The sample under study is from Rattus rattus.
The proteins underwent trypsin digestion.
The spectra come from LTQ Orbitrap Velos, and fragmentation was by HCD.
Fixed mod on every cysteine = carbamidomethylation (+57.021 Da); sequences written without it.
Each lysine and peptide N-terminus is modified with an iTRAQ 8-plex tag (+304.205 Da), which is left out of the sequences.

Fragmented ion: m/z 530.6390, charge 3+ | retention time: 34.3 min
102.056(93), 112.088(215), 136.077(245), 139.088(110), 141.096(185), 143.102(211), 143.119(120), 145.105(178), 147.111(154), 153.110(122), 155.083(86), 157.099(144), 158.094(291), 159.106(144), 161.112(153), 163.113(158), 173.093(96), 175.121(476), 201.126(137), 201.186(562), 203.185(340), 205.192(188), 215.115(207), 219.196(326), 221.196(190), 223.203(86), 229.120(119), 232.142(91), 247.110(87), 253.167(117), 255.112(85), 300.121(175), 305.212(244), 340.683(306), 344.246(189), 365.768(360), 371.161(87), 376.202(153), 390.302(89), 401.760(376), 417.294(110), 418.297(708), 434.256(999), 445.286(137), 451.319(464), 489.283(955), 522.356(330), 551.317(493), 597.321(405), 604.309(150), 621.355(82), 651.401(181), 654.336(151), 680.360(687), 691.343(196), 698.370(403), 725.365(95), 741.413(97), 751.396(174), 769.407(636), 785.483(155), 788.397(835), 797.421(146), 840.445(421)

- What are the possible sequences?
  {"LLRDPSDASVGR": "90%"}

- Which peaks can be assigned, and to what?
  489.283 y5, 788.397 y8, 418.297 b1, 551.317 b7 2+, 175.121 y1, 401.760 b4 2+, 158.094 y1-NH3, 305.212 whole tag, 112.088 imm(R-NH3), 215.115 y2-NH3, 691.343 y7, 344.246 b3 2+, 300.121 internal DPS, 785.483 b4-NH3, 604.309 y6, 232.142 y2, 390.302 a1, 371.161 internal PSDA, 621.355 b9-H2O 2+
Likely interfering peptide: EYTAAVEAK, 3+, precursor 530.64. Ions: 451.319 y1, 522.356 y2, 597.321 b2, 651.401 y3, 698.370 b3, 769.407 b4, 840.445 b5